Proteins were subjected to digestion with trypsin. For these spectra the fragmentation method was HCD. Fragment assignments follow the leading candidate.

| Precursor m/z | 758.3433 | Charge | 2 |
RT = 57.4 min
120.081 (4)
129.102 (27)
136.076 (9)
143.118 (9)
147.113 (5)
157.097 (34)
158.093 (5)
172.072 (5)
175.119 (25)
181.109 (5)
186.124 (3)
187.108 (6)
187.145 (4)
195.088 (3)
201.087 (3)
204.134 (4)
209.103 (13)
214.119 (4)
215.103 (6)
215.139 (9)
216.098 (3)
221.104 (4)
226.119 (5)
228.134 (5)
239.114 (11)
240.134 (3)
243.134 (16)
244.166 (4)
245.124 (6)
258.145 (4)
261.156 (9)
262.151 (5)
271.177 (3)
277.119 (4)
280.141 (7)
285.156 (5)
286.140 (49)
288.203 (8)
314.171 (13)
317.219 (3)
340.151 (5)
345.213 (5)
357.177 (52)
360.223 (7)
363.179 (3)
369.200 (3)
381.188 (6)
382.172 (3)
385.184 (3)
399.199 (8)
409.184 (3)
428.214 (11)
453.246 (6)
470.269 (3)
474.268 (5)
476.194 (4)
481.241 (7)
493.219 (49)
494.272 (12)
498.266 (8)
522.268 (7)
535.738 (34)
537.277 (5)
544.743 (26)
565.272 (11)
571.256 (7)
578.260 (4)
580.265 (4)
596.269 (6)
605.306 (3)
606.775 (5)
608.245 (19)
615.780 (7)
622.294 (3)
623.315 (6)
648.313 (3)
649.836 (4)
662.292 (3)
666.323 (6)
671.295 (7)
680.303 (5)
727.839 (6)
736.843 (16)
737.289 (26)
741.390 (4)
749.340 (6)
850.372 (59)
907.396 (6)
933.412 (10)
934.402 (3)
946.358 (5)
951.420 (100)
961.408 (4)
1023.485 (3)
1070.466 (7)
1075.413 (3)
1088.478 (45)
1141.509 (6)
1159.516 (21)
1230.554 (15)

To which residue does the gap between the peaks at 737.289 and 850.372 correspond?
The gap amounts to 113.083; the matching residue is leucine or isoleucine (L/I) at residue mass 113.084.

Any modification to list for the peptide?
Yes, carbamylation on the N-terminus and carbamidomethylation on C10.

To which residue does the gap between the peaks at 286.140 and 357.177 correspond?
Gap 71.037: alanine (A), residue mass 71.037.

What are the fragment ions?
129.102: a1, 157.097: b1, 158.093: y1-NH3, 175.119: y1, 181.109: internal AH-CO, 187.145: internal TL-CO, 201.087: internal EA, 209.103: internal AH, 215.139: internal TL, 221.104: internal HT-H2O, 239.114: internal HT, 243.134: internal LE, 245.124: y2-NH3, 258.145: a2, 262.151: y2, 280.141: internal AAH, 286.140: b2, 357.177: b3, 381.188: internal AAHT, 409.184: internal EAAH, 428.214: b4, 476.194: y4-NH3, 481.241: internal HTLE, 493.219: y4, 535.738: y9-H2O^2, 537.277: a5, 544.743: y9^2, 565.272: b5, 571.256: y10-H2O^2, 580.265: y10^2, 606.775: y11-H2O^2, 608.245: y5, 615.780: y11^2, 648.313: b6-H2O, 662.292: b12-H2O^2, 666.323: b6, 671.295: b12^2, 680.303: y12^2, 737.289: y6, 749.340: p-H2O^2, 850.372: y7, 933.412: y8-H2O, 934.402: y8-NH3, 951.420: y8, 1070.466: y9-H2O, 1088.478: y9, 1141.509: y10-H2O, 1159.516: y10, 1230.554: y11

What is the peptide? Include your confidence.
(carb)-LEAAHTLEDC(cam)ASR
Estimated probability: 0.99
Alternative assignments: none in contention

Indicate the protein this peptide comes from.
Kinesin light chain 2 (KLC2, Q9H0B6), residues 465 to 477.